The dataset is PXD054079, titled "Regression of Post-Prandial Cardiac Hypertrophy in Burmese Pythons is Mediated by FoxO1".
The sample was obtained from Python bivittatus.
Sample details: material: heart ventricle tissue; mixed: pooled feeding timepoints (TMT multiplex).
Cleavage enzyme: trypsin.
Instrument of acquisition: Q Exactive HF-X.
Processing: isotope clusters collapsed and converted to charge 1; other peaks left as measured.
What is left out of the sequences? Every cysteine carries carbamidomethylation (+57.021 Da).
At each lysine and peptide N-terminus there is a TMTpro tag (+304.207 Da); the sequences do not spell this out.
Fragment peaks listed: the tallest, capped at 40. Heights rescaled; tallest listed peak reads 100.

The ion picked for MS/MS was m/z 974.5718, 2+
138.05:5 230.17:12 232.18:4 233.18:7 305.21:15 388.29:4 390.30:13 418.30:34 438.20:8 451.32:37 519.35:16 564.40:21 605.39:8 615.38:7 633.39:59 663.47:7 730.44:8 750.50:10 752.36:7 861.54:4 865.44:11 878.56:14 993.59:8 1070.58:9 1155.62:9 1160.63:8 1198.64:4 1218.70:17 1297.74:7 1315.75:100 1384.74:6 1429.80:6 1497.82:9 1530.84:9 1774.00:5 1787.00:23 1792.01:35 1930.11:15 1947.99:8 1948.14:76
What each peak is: 451.32 = y1 +K; 564.40 = y2 +I; 663.47 = y3 +V; 750.50 = y4 +S; 878.56 = y5 +Q; 993.59 = y6 +D; 1218.70 = y8 +PQ; 1315.75 = y9 +P; 1429.80 = y10 +N; 1530.84 = y11 +T; 418.30 = b1 +I; 519.35 = b2 +T; 633.39 = b3 +N; 730.44 = b4 +P; 1070.58 = b7 +PQD; 1198.64 = b8 +Q; 1384.74 = b10 +SV; 1497.82 = b11 +I; 861.54 = y5-NH3; 1297.74 = y9-H2O; 615.38 = b3-H2O; 390.30 = a1; 605.39 = a3; 1948.14 = p; 438.20 = int PPQD; 305.21 = cleaved tag
Hits:
1. ITNPPQDQSVIK 0.99
Modifications: only the fixed ones; Elemental formula: C74[13C]14H148N18[15N]4O26; Error: +0.2 ppm; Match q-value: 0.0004; Protein: Protein sidekick-2 isoform X1 (SDK2, A0A9F5MUD4); Protein's organism: Python bivittatus; Precursor neutral mass: 1947.129 Da; Residues the ladder does not order: P5-Q6